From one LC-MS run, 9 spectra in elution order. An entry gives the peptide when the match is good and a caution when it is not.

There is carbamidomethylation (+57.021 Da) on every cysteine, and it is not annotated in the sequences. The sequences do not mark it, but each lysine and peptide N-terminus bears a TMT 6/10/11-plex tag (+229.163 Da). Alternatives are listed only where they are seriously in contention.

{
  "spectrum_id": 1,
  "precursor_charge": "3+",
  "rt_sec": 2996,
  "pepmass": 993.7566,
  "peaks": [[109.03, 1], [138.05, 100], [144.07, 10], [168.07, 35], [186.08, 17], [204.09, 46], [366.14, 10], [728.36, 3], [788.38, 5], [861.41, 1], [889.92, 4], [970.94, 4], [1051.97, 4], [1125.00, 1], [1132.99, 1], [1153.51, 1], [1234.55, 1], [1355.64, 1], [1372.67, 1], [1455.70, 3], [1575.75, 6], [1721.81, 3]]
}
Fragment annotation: none
Putative IDs: not identified
Neutral mass: 2978.248 Da

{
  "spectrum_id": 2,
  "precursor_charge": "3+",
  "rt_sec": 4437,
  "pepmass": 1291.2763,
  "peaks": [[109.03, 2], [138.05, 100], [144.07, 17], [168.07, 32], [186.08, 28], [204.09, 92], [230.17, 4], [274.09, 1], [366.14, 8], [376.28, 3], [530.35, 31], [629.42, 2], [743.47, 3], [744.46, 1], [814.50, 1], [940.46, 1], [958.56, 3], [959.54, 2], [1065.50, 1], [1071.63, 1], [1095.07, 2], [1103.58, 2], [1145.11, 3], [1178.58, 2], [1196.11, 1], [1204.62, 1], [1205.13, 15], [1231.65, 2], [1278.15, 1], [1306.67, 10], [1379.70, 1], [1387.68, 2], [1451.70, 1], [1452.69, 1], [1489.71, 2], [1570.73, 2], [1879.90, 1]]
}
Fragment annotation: 138.05 is oxonium HexNAc fragment, 204.09 is oxonium HexNAc, 168.07 is oxonium HexNAc-2H2O, 530.35 is y3, 186.08 is oxonium HexNAc-H2O, 144.07 is oxonium HexNAc fragment, 1205.13 is Y1^2, 1306.67 is Y2^2, 366.14 is oxonium HexHexNAc, 230.17 is tag ion, 958.56 is y8, 376.28 is y1, 743.47 is y5, 629.42 is y4, 1387.68 is Y3^2, 1231.65 is y10, 1103.58 is Y0^2, 814.50 is y6, 1071.63 is y9
Putative IDs:
  NSSLCALCIGSANVPGK with an N-glycan of about 1664 Da, composition not settled, taking the precursor as the M+2 isotope peak (0.90)
Neutral mass: 3870.807 Da

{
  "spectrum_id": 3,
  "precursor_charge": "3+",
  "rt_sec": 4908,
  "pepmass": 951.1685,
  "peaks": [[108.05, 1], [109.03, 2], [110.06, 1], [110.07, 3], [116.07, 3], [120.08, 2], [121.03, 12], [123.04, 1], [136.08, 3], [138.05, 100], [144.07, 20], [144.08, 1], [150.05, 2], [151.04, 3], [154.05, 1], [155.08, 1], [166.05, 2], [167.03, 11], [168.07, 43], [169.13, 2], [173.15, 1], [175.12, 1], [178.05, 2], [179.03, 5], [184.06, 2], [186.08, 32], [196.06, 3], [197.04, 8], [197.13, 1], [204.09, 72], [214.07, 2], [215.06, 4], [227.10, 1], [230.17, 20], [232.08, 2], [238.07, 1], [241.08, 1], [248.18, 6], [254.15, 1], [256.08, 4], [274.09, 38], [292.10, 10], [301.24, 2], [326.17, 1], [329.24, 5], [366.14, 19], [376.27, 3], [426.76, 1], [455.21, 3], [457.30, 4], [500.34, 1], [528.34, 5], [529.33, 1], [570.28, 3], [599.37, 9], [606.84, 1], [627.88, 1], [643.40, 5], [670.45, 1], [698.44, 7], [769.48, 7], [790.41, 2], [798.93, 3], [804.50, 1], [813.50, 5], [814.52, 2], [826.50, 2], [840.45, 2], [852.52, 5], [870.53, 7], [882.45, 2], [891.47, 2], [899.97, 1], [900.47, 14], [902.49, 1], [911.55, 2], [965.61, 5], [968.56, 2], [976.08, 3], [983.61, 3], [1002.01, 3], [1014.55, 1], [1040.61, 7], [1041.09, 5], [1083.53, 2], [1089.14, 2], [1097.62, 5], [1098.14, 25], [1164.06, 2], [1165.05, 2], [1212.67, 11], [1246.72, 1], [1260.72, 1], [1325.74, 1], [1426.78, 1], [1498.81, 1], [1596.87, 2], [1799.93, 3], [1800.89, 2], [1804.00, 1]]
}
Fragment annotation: 138.05 is oxonium HexNAc fragment, 204.09 is oxonium HexNAc, 168.07 is oxonium HexNAc-2H2O, 274.09 is oxonium NeuAc-H2O, 186.08 is oxonium HexNAc-H2O, 1098.14 is Y0^2, 144.07 is oxonium HexNAc fragment, 230.17 is tag ion, 366.14 is oxonium HexHexNAc, 1212.67 is y9, 292.10 is oxonium NeuAc, 599.37 is b4, 1040.61 is b16^2, 698.44 is b5, 870.53 is b7, 769.48 is b6, 965.61 is b8-H2O, 852.52 is b7-H2O, 329.24 is b1, 813.50 is b12^2, 643.40 is internal PTSK, 528.34 is b3, 457.30 is b2, 116.07 is y1, 983.61 is b8, 570.28 is y5, 455.21 is y4-H2O, 976.08 is b15^2, 301.24 is a1, 911.55 is b14^2, 169.13 is internal PV-CO, 1426.78 is y11, 197.13 is internal PV, 1014.55 is y7, 670.45 is a5, 227.10 is y2-H2O, 326.17 is internal PVE, 804.50 is b12-H2O^2, 500.34 is a3, 606.84 is y9^2, 1325.74 is y10
Putative IDs:
  VQAAVATIPTSKPVEEP + O-linked sugar of composition HexNAc1Hex1NeuAc1 (+656.228 Da) (site open) (0.90)
Neutral mass: 2850.484 Da

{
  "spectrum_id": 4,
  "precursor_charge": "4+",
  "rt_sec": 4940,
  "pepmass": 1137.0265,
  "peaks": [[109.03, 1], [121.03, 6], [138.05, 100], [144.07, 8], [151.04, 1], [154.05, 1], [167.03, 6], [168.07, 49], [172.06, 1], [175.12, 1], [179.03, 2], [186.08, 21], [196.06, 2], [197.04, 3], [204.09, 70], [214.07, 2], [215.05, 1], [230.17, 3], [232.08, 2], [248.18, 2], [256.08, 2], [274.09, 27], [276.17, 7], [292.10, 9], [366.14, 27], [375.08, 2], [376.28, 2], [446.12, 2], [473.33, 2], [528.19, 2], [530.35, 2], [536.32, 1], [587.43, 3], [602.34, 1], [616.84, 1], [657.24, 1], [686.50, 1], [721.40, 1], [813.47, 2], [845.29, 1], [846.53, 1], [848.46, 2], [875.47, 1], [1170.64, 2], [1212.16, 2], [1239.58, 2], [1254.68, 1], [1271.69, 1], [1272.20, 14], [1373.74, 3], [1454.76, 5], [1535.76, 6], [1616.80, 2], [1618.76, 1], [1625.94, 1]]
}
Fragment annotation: 138.05 is oxonium HexNAc fragment, 204.09 is oxonium HexNAc, 168.07 is oxonium HexNAc-2H2O, 366.14 is oxonium HexHexNAc, 274.09 is oxonium NeuAc-H2O, 186.08 is oxonium HexNAc-H2O, 1272.20 is Y1^2, 292.10 is oxonium NeuAc, 144.07 is oxonium HexNAc fragment, 276.17 is y2, 1535.76 is Y4^2, 1454.76 is Y3^2, 230.17 is tag ion, 1373.74 is Y2^2, 587.43 is b1, 1616.80 is Y5^2, 848.46 is Y1^3, 813.47 is b10^2, 528.19 is oxonium Hex2HexNAc, 1170.64 is Y0^2, 846.53 is b3, 175.12 is y1, 657.24 is oxonium HexHexNAcNeuAc, 536.32 is b5^2, 686.50 is b2, 721.40 is b8^2, 1625.94 is b10
Putative IDs:
  KVCPQCPLLAPLN[+2204.7724]DTR (0.90)
Protein match: Alpha-2-HS-glycoprotein (AHSG, A0A8C0P2U0); Neutral mass: 4544.077 Da; Residues whose order the peaks leave open: P4-Q5, C6-L8, L9-A10, P11-D14

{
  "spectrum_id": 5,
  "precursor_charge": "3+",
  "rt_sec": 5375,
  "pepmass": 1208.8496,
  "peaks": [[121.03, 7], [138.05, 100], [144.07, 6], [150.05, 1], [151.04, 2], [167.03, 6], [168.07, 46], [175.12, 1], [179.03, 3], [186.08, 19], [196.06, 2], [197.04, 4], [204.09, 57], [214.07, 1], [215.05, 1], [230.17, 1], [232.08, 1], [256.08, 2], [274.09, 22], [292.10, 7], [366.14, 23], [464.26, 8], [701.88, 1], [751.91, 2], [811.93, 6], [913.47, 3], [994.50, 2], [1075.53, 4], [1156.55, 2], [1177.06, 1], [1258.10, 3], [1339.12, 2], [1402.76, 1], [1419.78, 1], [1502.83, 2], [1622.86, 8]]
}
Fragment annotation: 138.05 is oxonium HexNAc fragment, 204.09 is oxonium HexNAc, 168.07 is oxonium HexNAc-2H2O, 366.14 is oxonium HexHexNAc, 274.09 is oxonium NeuAc-H2O, 186.08 is oxonium HexNAc-H2O, 464.26 is y4, 1622.86 is Y1, 292.10 is oxonium NeuAc, 144.07 is oxonium HexNAc fragment, 811.93 is Y1^2, 1075.53 is Y4^2, 913.47 is Y2^2, 994.50 is Y3^2, 1156.55 is Y5^2, 1419.78 is Y0, 175.12 is y1, 230.17 is tag ion
Putative IDs:
  N[+2204.7724]LTSPVDAAFR (0.90)
Neutral mass: 3623.527 Da; Residues whose order the peaks leave open: N1-D7, A8-F10

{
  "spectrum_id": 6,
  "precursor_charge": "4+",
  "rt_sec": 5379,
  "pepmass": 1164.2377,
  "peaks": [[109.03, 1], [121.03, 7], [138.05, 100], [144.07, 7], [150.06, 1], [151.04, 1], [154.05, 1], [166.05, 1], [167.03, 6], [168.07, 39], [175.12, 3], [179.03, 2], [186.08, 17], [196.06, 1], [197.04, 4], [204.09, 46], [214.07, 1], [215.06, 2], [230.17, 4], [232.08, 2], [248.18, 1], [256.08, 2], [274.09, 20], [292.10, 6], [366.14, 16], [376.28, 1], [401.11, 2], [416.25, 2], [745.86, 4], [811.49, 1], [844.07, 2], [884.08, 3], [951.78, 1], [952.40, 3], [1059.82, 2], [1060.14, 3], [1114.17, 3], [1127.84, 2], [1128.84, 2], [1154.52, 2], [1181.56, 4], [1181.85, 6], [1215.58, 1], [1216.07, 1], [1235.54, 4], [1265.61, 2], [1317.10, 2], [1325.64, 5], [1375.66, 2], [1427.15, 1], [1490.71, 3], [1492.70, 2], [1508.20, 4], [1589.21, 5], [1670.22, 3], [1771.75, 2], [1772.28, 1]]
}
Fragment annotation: 138.05 is oxonium HexNAc fragment, 204.09 is oxonium HexNAc, 168.07 is oxonium HexNAc-2H2O, 274.09 is oxonium NeuAc-H2O, 186.08 is oxonium HexNAc-H2O, 366.14 is oxonium HexHexNAc, 144.07 is oxonium HexNAc fragment, 292.10 is oxonium NeuAc, 1589.21 is Y4^2, 1325.64 is Y1^2, 230.17 is tag ion, 1508.20 is Y3^2, 745.86 is b10^2, 1490.71 is b10, 175.12 is y1, 884.08 is Y1^3, 1670.22 is Y5^2, 1059.82 is Y4^3, 416.25 is b1, 1375.66 is b9, 1427.15 is Y2^2, 951.78 is Y2^3
Putative IDs:
  WFYMGSAFRDPEFN[+2204.7724]HSAR with an M+2 precursor (0.90)
Neutral mass: 4652.922 Da (M+2 peak); Residues whose order the peaks leave open: F2-R9, P11-A17

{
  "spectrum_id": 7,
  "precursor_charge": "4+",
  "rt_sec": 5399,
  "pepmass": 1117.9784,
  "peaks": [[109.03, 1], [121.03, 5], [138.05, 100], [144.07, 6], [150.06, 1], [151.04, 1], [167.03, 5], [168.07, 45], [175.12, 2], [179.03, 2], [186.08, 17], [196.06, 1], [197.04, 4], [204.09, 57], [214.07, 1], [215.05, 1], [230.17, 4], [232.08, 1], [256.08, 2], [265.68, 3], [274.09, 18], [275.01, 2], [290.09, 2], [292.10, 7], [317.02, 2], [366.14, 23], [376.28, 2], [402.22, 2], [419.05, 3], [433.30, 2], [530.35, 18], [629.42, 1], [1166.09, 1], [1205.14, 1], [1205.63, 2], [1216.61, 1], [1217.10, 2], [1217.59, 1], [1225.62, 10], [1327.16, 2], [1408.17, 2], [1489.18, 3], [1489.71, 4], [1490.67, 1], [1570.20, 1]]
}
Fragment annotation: none
Putative IDs: unidentified
Neutral mass: 4467.884 Da

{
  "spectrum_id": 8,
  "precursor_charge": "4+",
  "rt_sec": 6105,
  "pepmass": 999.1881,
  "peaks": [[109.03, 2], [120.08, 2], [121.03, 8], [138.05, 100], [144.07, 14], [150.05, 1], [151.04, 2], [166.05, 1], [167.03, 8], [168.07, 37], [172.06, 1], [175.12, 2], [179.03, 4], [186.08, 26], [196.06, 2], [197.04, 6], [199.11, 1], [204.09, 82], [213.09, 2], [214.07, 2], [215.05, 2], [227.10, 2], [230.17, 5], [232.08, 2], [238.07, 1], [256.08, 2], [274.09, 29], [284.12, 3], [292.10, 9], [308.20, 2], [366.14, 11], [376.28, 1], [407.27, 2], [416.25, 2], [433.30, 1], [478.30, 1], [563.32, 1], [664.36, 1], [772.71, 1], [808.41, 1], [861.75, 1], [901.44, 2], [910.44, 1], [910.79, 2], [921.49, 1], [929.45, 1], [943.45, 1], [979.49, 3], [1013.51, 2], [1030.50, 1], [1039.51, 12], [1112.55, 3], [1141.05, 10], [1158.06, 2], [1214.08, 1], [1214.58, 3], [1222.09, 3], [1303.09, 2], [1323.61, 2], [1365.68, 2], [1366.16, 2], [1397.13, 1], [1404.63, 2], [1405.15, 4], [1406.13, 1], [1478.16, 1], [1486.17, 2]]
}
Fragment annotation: 138.05 is oxonium HexNAc fragment, 204.09 is oxonium HexNAc, 168.07 is oxonium HexNAc-2H2O, 186.08 is oxonium HexNAc-H2O, 144.07 is oxonium HexNAc fragment, 1039.51 is Y1^2, 366.14 is oxonium HexHexNAc, 1141.05 is Y2^2, 230.17 is tag ion, 1112.55 is Y1+Fuc^2, 1222.09 is Y3^2, 1214.58 is Y2+Fuc^2 M+1, 120.08 is Imm-F, 416.25 is b1, 175.12 is y1, 1303.09 is Y4^2, 563.32 is b2, 664.36 is b3, 808.41 is b5, 921.49 is b6, 1214.08 is Y2+Fuc^2
Putative IDs:
  WFTSGLASNSSWFR with an N-glycan of about 2118 Da, composition not settled, taking the precursor as the M+1 isotope peak (0.90)
Neutral mass: 3992.723 Da

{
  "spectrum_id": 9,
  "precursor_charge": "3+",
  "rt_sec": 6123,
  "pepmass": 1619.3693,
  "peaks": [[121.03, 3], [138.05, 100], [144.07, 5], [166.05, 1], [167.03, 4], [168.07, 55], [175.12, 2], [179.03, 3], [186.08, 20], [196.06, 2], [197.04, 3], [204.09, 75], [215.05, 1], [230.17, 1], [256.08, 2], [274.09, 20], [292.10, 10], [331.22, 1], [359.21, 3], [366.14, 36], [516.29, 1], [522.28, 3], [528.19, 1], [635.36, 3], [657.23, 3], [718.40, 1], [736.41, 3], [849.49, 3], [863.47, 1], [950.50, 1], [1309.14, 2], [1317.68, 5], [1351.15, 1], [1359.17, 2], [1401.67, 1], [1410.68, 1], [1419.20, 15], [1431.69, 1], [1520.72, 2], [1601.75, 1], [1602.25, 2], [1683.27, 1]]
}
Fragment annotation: 138.05 is oxonium HexNAc fragment, 204.09 is oxonium HexNAc, 168.07 is oxonium HexNAc-2H2O, 366.14 is oxonium HexHexNAc, 186.08 is oxonium HexNAc-H2O, 274.09 is oxonium NeuAc-H2O, 1419.20 is Y1^2, 292.10 is oxonium NeuAc, 144.07 is oxonium HexNAc fragment, 1317.68 is Y0^2, 736.41 is b4, 522.28 is b2, 635.36 is b3, 849.49 is b5, 359.21 is b1, 657.23 is oxonium HexHexNAcNeuAc, 1602.25 is Y3^2 M+1, 175.12 is y1, 230.17 is tag ion, 528.19 is oxonium Hex2HexNAc, 331.22 is a1, 950.50 is y8, 516.29 is y4, 1601.75 is Y3^2, 718.40 is b4-H2O, 863.47 is y7
Putative IDs:
  EYLTIGNQCVYNSSFLNVQR, glycosylated (about 2222 Da of glycan, composition uncertain) (0.90)
Neutral mass: 4855.086 Da

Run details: Species sampled: Canis lupus familiaris. CSF proteins (35 µg) reduced, alkylated, acetone-precipitated, trypsin-digested, TMT 10-plex labelled with pooled internal standard (131); nano-LC on 50 cm PepMap C18, 120 min gradient, Q Exactive Plus positive DDA Top8. Sample conditions: material: cerebrospinal fluid; multiplexed groups: intervertebral disc herniation and healthy control, with pooled internal standard. Protein cleavage by trypsin. The experiment used Q Exactive Plus as its mass spectrometer.